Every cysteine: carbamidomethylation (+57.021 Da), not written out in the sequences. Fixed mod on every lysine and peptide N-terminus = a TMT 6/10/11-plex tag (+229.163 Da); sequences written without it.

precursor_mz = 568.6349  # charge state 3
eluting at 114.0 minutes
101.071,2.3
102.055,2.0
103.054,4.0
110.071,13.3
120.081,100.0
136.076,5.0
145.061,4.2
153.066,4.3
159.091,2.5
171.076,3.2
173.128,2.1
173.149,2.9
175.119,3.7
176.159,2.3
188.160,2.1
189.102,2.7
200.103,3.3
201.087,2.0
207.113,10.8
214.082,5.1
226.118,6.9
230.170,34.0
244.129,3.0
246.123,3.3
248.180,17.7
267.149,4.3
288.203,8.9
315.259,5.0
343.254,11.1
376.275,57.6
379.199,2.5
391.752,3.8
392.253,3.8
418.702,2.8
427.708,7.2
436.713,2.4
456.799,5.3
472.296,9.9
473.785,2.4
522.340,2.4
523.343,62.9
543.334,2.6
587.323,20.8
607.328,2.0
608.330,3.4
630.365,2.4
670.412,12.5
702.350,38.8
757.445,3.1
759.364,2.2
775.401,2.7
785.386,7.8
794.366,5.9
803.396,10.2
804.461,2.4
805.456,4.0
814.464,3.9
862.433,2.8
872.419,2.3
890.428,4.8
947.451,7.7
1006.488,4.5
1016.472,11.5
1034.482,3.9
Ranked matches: {"LEDDTSGSFFK": "99%"}
Calculated monoisotopic mass: 1702.8820 Da
Precursor error: +0.5 ppm
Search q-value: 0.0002
Matched peaks: 102.055 is E immonium | 120.081 is F immonium | 145.061 is internal SG | 230.170 is whole tag | 315.259 is a1 | 343.254 is b1 | 376.275 is y1 | 472.296 is b2 | 523.343 is y2 | 587.323 is b3 | 670.412 is y3 | 702.350 is b4 | 757.445 is y4 | 775.401 is a5 | 785.386 is b5-H2O | 803.396 is b5 | 814.464 is y5 | 862.433 is a6 | 872.419 is b6-H2O | 890.428 is b6 | 947.451 is b7 | 1006.488 is a8 | 1016.472 is b8-H2O | 1034.482 is b8

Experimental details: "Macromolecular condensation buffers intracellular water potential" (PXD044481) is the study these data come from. Source organism: Mus musculus. Lysis in urea, Lys-C/trypsin digestion, TMT10plex labelling, pooled, basic pH reverse-phase fractionation into 18 fractions, nanoLC-MS/MS on Q Exactive Plus, data-dependent acquisition. Conditions of this sample: material: primary lung fibroblasts; tmt channels: control, hypoosmotic, hyperosmotic, low temperature, high temperature (duplicates) mixed in one run. Proteins were cut into peptides with trypsin. Fragmentation: HCD.